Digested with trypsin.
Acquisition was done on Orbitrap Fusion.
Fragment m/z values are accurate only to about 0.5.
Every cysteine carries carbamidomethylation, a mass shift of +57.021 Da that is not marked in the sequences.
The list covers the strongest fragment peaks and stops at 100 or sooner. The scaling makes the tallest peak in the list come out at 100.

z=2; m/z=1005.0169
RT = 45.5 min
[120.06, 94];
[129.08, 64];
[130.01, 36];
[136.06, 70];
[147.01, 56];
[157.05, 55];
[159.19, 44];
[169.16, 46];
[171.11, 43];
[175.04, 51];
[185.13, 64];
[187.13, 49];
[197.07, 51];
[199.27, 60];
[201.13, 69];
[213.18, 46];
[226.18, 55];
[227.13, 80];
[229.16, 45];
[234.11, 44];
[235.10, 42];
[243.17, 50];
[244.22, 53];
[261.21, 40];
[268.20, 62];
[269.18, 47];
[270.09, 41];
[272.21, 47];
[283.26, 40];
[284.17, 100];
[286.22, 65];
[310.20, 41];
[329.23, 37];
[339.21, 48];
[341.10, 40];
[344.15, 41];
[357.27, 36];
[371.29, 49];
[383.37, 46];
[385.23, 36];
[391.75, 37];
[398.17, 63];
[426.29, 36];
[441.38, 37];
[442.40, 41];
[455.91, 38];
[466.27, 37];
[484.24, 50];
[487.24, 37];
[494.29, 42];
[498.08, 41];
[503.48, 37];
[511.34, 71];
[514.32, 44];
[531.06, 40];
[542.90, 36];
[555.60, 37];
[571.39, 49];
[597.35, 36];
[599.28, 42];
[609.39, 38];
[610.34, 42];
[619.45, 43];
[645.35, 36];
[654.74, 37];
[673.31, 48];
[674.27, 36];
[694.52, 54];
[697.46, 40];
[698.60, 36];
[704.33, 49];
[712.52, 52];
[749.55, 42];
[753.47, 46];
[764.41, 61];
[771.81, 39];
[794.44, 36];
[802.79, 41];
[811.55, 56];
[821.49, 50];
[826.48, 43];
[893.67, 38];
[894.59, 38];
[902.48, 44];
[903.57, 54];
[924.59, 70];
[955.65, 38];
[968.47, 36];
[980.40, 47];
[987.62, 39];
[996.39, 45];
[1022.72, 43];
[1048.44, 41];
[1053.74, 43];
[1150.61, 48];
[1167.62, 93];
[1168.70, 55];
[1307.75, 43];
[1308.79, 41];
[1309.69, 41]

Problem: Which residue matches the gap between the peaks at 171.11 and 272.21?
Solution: Gap 101.10: threonine (T), residue mass 101.05.

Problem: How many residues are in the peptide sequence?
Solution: 18 residues in total.

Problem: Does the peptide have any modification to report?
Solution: No, none.

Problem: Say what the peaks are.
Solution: 147.01 y1, 284.17 y2, 398.17 y3, 511.34 y4, 610.34 y5, 697.46 y6, 811.55 y7, 924.59 y8, 1053.74 y9, 1167.62 y10, 171.11 b2, 272.21 b3, 244.22 a3, 996.39 prec-H2O++, 1168.70 y10 isotope

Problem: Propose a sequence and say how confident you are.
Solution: IGTETLNINELNSVLNHQ
Est. probability: 99%

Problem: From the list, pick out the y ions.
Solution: y1, y2, y3, y4, y5, y6, y7, y8, y9 and y10.

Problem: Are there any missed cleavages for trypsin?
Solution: No missed cleavages.